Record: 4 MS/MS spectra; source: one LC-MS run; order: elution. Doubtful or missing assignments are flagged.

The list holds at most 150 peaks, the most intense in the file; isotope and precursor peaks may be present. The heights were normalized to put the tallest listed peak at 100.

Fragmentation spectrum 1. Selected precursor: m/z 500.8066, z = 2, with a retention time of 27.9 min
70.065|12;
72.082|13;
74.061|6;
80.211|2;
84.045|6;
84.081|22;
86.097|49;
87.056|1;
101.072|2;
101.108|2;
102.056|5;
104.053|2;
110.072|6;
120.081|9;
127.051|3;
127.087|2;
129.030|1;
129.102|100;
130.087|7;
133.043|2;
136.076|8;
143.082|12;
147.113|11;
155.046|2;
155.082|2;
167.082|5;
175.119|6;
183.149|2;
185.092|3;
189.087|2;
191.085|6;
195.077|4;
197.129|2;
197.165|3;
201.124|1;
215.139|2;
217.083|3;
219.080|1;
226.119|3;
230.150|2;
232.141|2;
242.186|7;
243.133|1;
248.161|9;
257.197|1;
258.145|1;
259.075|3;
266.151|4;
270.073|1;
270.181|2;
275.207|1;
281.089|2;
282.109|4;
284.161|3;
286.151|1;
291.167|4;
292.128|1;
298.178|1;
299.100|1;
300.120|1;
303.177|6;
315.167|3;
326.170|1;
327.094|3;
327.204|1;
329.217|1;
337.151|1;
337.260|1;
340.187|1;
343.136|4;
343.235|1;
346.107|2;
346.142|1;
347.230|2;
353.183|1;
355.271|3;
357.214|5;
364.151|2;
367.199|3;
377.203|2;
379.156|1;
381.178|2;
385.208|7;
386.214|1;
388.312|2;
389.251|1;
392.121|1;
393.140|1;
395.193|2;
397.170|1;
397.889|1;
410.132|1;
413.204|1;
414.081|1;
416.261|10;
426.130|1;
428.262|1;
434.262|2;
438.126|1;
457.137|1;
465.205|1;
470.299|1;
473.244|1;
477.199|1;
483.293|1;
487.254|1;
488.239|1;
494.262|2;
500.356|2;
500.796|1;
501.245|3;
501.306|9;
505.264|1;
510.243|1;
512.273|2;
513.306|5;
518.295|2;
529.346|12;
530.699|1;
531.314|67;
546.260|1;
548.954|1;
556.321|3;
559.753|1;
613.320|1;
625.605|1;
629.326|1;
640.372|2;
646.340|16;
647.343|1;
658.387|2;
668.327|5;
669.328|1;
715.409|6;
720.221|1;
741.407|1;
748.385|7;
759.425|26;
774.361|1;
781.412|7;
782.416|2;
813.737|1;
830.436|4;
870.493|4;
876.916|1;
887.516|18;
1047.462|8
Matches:
- IKIDPSVTK 99%
Annotation: 70.065 (imm. P), 72.082 (imm. V), 74.061 (imm. T), 84.081 (imm. K-NH3), 86.097 (imm. L/I), 101.108 (imm. K), 129.102 (y1-H2O), 130.087 (y1-NH3), 147.113 (y1), 230.150 (y2-H2O), 242.186 (b2), 248.161 (y2), 266.151 (PSV-H2O internal), 282.109 (DPS-H2O internal), 284.161 (PSV internal), 300.120 (DPS internal), 326.170 (IDP internal), 329.217 (y3-H2O), 337.260 (b3-H2O), 347.230 (y3), 355.271 (b3), 357.214 (KID internal), 385.208 (PSVT internal), 386.214 (PSVT internal isotope), 413.204 (IDPS internal), 434.262 (y4), 470.299 (b4), 513.306 (y5-H2O), 531.314 (y5), 646.340 (y6), 647.343 (y6 isotope), 759.425 (y7), 870.493 (y8-NH3), 887.516 (y8)

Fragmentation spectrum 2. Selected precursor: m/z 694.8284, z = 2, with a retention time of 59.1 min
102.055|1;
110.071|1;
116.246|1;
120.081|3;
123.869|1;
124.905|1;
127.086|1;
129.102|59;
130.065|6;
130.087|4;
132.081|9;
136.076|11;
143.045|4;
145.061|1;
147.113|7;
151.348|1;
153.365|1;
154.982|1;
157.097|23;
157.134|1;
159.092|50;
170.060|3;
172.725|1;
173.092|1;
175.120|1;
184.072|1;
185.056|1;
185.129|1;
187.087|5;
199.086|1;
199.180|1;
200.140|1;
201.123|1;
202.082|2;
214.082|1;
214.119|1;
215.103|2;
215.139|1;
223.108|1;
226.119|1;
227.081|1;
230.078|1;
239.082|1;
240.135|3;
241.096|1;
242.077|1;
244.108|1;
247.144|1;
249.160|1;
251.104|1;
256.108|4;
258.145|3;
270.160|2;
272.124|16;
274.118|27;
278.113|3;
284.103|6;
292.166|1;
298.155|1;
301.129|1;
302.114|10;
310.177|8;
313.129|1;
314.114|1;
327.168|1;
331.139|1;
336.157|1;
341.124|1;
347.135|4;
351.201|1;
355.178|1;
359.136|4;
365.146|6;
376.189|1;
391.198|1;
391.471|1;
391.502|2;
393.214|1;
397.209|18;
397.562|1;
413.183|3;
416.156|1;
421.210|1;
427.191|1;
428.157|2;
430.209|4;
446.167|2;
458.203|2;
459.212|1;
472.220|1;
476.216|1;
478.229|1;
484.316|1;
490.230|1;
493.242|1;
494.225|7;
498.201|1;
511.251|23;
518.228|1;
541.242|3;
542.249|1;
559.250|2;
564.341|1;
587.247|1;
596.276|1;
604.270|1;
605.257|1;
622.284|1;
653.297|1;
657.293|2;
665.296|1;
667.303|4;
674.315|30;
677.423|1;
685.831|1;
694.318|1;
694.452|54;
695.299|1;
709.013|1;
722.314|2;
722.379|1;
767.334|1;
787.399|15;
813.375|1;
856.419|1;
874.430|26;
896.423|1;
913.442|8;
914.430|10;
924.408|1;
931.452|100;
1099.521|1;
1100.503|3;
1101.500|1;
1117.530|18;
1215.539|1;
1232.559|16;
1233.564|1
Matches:
- GVDWGSLYNSYK 99%
Annotation: 129.102 (a2), 130.087 (y1-NH3), 136.076 (imm. Y), 145.061 (GS internal), 147.113 (y1), 157.097 (b2), 159.092 (imm. W), 184.072 (NS-H2O internal), 201.123 (SL internal), 202.082 (NS internal), 215.103 (VD internal), 223.108 (SY-CO internal), 240.135 (GSL-H2O internal), 244.108 (WG internal), 251.104 (SY internal), 258.145 (GSL internal), 272.124 (b3), 274.118 (DW-CO internal), 278.113 (YN internal), 292.166 (y2-H2O), 302.114 (DW internal), 310.177 (y2), 313.129 (WGS-H2O internal), 331.139 (WGS internal), 347.135 (YNS-H2O internal), 359.136 (DWG internal), 365.146 (YNS internal), 391.198 (LYN internal), 397.209 (y3), 421.210 (GSLY internal), 430.209 (a4), 446.167 (DWGS internal), 458.203 (b4), 478.229 (SLYN internal), 493.242 (y4-H2O), 494.225 (y4-NH3), 511.251 (y4), 657.293 (y5-NH3), 674.315 (y5), 787.399 (y6), 856.419 (y7-H2O), 874.430 (y7), 913.442 (y8-H2O), 914.430 (y8-NH3), 931.452 (y8), 1099.521 (y9-H2O), 1100.503 (y9-NH3), 1101.500 (y9-NH3 isotope), 1117.530 (y9), 1215.539 (y10-NH3), 1232.559 (y10), 1233.564 (y10 isotope)

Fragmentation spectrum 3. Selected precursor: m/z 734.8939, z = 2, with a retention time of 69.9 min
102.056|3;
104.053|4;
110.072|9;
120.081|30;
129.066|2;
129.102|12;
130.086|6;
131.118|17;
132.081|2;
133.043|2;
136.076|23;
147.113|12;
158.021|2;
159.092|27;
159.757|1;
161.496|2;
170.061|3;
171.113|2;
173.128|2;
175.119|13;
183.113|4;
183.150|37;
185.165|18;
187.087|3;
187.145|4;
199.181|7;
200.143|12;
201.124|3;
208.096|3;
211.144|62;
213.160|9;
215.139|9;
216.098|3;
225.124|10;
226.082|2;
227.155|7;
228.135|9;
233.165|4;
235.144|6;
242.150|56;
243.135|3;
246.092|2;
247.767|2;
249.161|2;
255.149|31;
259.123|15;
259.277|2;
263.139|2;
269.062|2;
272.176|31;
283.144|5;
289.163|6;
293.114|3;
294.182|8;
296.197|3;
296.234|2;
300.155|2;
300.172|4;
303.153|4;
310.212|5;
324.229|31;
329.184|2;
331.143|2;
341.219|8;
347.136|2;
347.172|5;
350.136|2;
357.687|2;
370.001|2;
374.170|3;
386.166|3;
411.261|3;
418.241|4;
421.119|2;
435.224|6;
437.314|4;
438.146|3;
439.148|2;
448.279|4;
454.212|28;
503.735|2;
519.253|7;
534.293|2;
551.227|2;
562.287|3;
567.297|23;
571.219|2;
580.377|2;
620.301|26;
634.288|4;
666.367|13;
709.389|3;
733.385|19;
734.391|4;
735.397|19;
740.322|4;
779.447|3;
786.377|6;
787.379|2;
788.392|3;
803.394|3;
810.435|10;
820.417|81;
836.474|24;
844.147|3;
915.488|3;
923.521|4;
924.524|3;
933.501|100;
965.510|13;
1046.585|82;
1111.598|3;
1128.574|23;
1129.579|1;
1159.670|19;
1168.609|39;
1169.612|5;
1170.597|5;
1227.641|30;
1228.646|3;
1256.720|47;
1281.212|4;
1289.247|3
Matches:
- IQVYEGLVLC[Carbamidomethyl]FK 65%
- IQVYEGLVIC[Carbamidomethyl]FK 20%
I/L variants: identical fragment masses.
Annotation for the leading candidate: 102.056 (imm. E), 120.081 (imm. F), 129.102 (y1-H2O), 130.086 (y1-NH3), 133.043 (imm. C(cam)), 136.076 (imm. Y), 147.113 (y1), 225.124 (b2-NH3), 242.150 (b2), 294.182 (y2), 300.155 (EGL internal), 341.219 (b3), 350.136 (YEG internal), 454.212 (y3), 567.297 (y4), 666.367 (y5), 779.447 (y6), 836.474 (y7), 965.510 (y8), 1128.574 (y9), 1129.579 (y9 isotope), 1227.641 (y10), 1228.646 (y10 isotope)
Another precursor seems to contribute: VIPLIISLTTENR, 2+, precursor 734.94. Ions: 175.119 (y1), 213.160 (b2), 289.163 (y2), 310.212 (b3), 519.253 (y4), 620.301 (y5), 733.385 (y6), 820.417 (y7), 933.501 (y8), 1046.585 (y9), 1159.670 (y10), 1256.720 (y11)

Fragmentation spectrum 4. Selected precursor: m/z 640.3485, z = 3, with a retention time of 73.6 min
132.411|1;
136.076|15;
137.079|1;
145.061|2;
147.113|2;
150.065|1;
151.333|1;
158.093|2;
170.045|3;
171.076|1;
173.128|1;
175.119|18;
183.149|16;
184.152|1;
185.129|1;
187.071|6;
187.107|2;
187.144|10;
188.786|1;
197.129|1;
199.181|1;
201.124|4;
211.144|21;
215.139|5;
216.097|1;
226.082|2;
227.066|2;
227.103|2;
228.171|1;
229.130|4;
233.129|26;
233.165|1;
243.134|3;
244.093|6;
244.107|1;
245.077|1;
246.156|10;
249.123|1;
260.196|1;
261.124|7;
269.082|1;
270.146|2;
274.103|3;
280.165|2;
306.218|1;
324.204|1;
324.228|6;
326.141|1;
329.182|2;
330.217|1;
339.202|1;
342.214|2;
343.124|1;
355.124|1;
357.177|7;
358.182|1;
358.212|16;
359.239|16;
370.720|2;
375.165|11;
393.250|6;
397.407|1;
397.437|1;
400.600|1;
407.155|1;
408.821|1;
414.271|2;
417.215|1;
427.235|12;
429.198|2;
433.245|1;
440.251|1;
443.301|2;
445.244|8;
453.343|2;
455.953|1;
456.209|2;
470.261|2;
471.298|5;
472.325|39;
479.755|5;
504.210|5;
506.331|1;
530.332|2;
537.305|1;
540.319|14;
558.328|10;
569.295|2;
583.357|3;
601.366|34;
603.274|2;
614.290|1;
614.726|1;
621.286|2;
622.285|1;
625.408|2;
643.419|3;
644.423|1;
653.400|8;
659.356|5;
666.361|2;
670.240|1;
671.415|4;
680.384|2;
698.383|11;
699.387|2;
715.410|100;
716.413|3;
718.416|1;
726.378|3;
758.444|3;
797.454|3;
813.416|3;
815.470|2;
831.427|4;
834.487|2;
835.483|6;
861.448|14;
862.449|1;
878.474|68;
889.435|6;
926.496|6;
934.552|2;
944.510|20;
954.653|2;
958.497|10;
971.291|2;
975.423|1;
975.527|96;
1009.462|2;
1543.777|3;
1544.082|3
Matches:
- LPIFSISGEPYNELLAR 99%
Annotation: 136.076 (imm. Y), 137.079 (imm. Y isotope), 145.061 (SG internal), 158.093 (y1-NH3), 173.128 (SI-CO internal), 175.119 (y1), 183.149 (a2), 184.152 (a2 isotope), 185.129 (LA internal), 187.071 (GE internal), 201.124 (SI internal), 211.144 (b2), 215.139 (EL-CO internal), 216.097 (NE-CO internal), 226.082 (NE-H2O internal), 227.103 (EP internal), 229.130 (y2-NH3), 233.129 (PY-CO internal), 243.134 (EL internal), 244.093 (NE internal), 246.156 (y2), 261.124 (PY internal), 274.103 (SGE internal), 306.218 (b3-H2O), 324.228 (b3), 342.214 (y3-NH3), 357.177 (NEL internal), 358.182 (NEL internal isotope), 358.212 (y6++), 359.239 (y3), 375.165 (PYN internal), 407.155 (YNE internal), 443.301 (a4), 445.244 (PIFS internal), 470.261 (NELL internal), 471.298 (b4), 472.325 (y4), 479.755 (y8-NH3++), 504.210 (EPYN internal), 530.332 (a5), 540.319 (b5-H2O), 558.328 (b5), 583.357 (y5-H2O), 601.366 (y5), 643.419 (a6), 644.423 (a6 isotope), 653.400 (b6-H2O), 671.415 (b6), 698.383 (y6-NH3), 699.387 (y6-NH3 isotope), 715.410 (y6), 716.413 (y6 isotope), 758.444 (b7), 797.454 (b8-H2O), 815.470 (b8), 861.448 (y7-NH3), 862.449 (y7-NH3 isotope), 878.474 (y7), 926.496 (b9-H2O), 944.510 (b9), 958.497 (y8-NH3), 975.527 (y8), 1543.777 (b14-NH3)

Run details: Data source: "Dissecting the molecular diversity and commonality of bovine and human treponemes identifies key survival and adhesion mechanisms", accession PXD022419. Sample conditions: organism: Treponema phagedenis; material: cell pellet. Enzyme used for proteolysis: trypsin. Analysis was carried out on Q Exactive.